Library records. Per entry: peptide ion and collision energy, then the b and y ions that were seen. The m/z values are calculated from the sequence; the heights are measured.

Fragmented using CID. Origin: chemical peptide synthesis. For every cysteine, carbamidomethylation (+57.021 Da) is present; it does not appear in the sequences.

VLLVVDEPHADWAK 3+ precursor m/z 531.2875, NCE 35
213.160	10	b2
326.244	4	b3
412.706	3	y7++
425.312	4	b4
477.227	2	y8++
584.275	15	y10++
633.809	18	y11++
690.351	100	y12++
746.893	4	y13++

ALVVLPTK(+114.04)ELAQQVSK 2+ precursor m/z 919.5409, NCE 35
284.197	7	b3
333.213	1	y3
383.265	12	b4
451.751	4	y8++
461.272	3	y4
468.797	5	b8++
496.349	10	b5
572.820	3	y9++
589.330	5	y5
623.344	1	y10++
660.367	9	y6
671.870	43	y11++
728.412	49	y12++
773.452	6	y7
777.946	9	y13++
827.480	9	y14++
846.488	2	b15++
884.022	3	y15++
902.494	10	y8
936.588	2	b8
1065.630	2	b9
1144.632	4	y9
1178.714	4	b10
1245.680	3	y10
1249.751	4	b11
1342.733	100	y11
1377.810	3	b12
1455.817	17	y12
1505.869	2	b13
1554.885	3	y13
1604.937	4	b14

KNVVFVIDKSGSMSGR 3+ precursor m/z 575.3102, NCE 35
243.145	3	b2
319.172	4	y3
341.153	1	y7++
342.214	4	b3
405.200	29	y8++
441.282	7	b4
450.213	7	y4
462.714	11	y9++
519.256	12	y10++
522.316	1	b9++
537.245	11	y5
565.832	4	b10++
568.790	1	y11++
588.350	5	b5
594.266	32	y6
642.324	41	y12++
681.298	67	y7
687.419	16	b6
691.858	53	y13++
703.379	3	b13++
741.393	47	y14++
746.895	3	b14++
775.406	1	b15++
798.414	100	y15++
800.503	19	b7
809.393	12	y8
915.530	19	b8
924.420	12	y9
1037.504	5	y10
1043.625	3	b9
1136.573	3	y11
1283.641	3	y12

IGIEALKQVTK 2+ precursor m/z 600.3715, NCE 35
171.113	2	b2
248.160	19	y2
284.197	6	b3
347.229	13	y3
394.255	3	y7++
413.239	12	b4
427.261	3	b8++
458.777	27	y8++
475.287	36	y4
476.795	9	b9++
484.277	33	b5
515.319	64	y9++
527.319	10	b10++
543.830	100	y10++
603.382	2	y5
716.466	49	y6
725.456	11	b7
787.504	71	y7
853.514	11	b8
916.546	49	y8
952.583	41	b9
1029.630	6	y9
1053.630	27	b10
1086.652	4	y10

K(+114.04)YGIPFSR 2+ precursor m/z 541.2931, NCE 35
175.119	1	y1
262.151	2	y2
406.208	22	b2
409.219	3	y3
420.224	2	y7++
463.230	6	b3
506.272	100	y4
576.314	58	b4
619.356	7	y5
673.367	2	b5
676.378	55	y6
820.435	2	b6
839.441	5	y7
907.467	2	b7

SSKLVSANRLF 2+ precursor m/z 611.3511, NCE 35
279.170	2	y2
303.166	8	b3
416.250	35	b4
435.271	4	y3
460.272	1	y8++
472.270	9	b9++
515.319	59	b5
524.319	37	y9++
528.812	44	b10++
549.314	14	y4
567.835	5	y10++
602.351	48	b6
620.352	17	y5
673.388	4	b7
707.383	100	y6
806.452	89	y7
919.536	40	y8
943.532	2	b9
1047.631	1	y9
1056.616	1	b10

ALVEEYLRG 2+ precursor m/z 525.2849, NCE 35
185.128	12	b2
232.140	8	y2
284.197	11	b3
345.224	8	y3
383.690	1	y6++
413.239	8	b4
433.224	37	y7++
487.769	100	b8++
489.766	5	y8++
508.288	26	y4
542.282	6	b5
637.330	22	y5
705.345	7	b6
766.373	42	y6
818.429	13	b7
865.441	34	y7

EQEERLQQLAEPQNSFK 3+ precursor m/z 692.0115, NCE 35
258.108	1	b2
294.181	2	y2
360.687	16	y6++
381.213	2	y3
425.209	3	y7++
457.222	2	b7++
460.727	2	y8++
495.256	4	y4
517.269	3	y9++
521.252	9	b8++
577.794	20	b9++
581.299	4	y10++
613.312	23	b10++
623.315	2	y5
645.328	2	y11++
672.295	1	b5
677.833	32	b11++
701.870	1	y12++
720.367	100	y6
779.920	3	y13++
785.379	2	b6
790.389	2	b13++
844.442	5	y14++
847.411	2	b14++
849.410	51	y7
890.927	4	b15++
908.963	17	y15++
913.437	3	b7
920.447	47	y8
964.461	5	b16++
1033.531	9	y9
1041.496	1	b8
1161.590	4	y10
1225.617	1	b10
1354.660	2	b11

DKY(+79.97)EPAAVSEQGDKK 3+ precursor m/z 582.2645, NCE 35
195.621	1	y3++
244.129	4	b2
275.208	37	y2
288.161	3	y5++
352.682	1	y6++
357.131	7	b5++
390.235	3	y3
392.649	13	b6++
396.198	15	y7++
428.168	28	b7++
445.733	28	y8++
447.256	18	y4
477.702	35	b8++
481.251	24	y9++
487.159	7	b3
516.770	6	y10++
521.218	14	b9++
565.296	42	y11++
575.315	15	y5
616.201	31	b4
629.817	8	y12++
649.769	6	b11++
678.279	4	b12++
704.357	21	y6
713.254	4	b5
735.793	32	b13++
751.332	59	y13++
784.291	39	b6
791.389	100	y7
799.840	6	b14++
815.380	1	y14++
855.328	86	b7
890.458	23	y8
954.397	46	b8
961.495	11	y9
1032.532	1	y10
1041.429	6	b9
1170.471	4	b10
1355.552	1	b12
1470.578	1	b13

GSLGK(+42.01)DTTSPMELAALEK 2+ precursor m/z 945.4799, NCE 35
276.155	2	y2
389.239	10	y3
460.277	16	y4
485.272	11	b5
531.314	15	y5
544.786	3	y10++
600.299	9	b6
644.398	19	y6
645.834	4	y12++
680.327	1	b13++
701.346	11	b7
703.348	2	y13++
715.845	3	b14++
751.364	4	b15++
773.440	8	y7
788.400	6	y14++
802.394	13	b8
807.906	7	b16++
816.911	15	y15++
872.427	6	b17++
873.453	26	y16++
889.426	19	b9
904.481	4	y8
916.969	9	y17++
986.479	1	b10
1001.534	100	y9
1088.566	81	y10
1117.519	3	b11
1189.613	46	y11
1246.562	9	b12
1290.661	43	y12
1359.646	9	b13
1405.688	63	y13
1430.683	8	b14
1501.720	9	b15
1575.793	2	y14
1614.804	8	b16
1632.815	3	y15
1743.847	6	b17

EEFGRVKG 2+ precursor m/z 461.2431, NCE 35
204.134	18	y2
230.156	1	y4++
259.092	34	b2
303.203	9	y3
310.145	1	b5++
332.200	81	y6++
359.680	14	b6++
396.722	54	y7++
406.161	9	b3
423.727	21	b7++
516.325	48	y5
619.283	9	b5
663.394	100	y6
718.352	12	b6

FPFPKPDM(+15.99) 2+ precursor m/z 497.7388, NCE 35
166.053	3	y1
245.128	39	b2
302.144	5	y5++
375.678	49	y6++
378.133	15	y3
392.197	27	b3
415.216	6	b7++
424.205	89	y7++
489.250	8	b4
506.228	6	y4
603.281	100	y5
617.345	4	b5
750.349	56	y6
829.424	8	b7
847.402	7	y7

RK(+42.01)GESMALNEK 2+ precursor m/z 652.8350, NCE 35
276.155	10	y2
327.214	4	b2
366.179	1	b6++
384.235	2	b3
390.198	24	y3
401.697	9	b7++
458.239	6	b8++
503.282	16	y4
513.278	16	b4
515.261	2	b9++
574.320	12	y5
579.782	24	b10++
600.310	6	b5
705.360	4	y6
731.350	29	b6
792.392	11	y7
802.388	68	b7
915.472	100	b8
978.456	3	y9
1029.515	47	b9
1148.562	4	y10
1158.557	46	b10

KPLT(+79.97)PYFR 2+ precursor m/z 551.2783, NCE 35
175.119	2	y1
226.155	22	b2
309.157	3	b5++
322.187	12	y2
339.239	11	b3
438.704	8	y6++
464.222	2	b7++
485.251	7	y3
487.231	10	y7++
520.253	10	b4
582.303	100	y4
617.306	2	b5
763.317	25	y5
780.369	1	b6
876.402	21	y6
927.438	3	b7
973.454	10	y7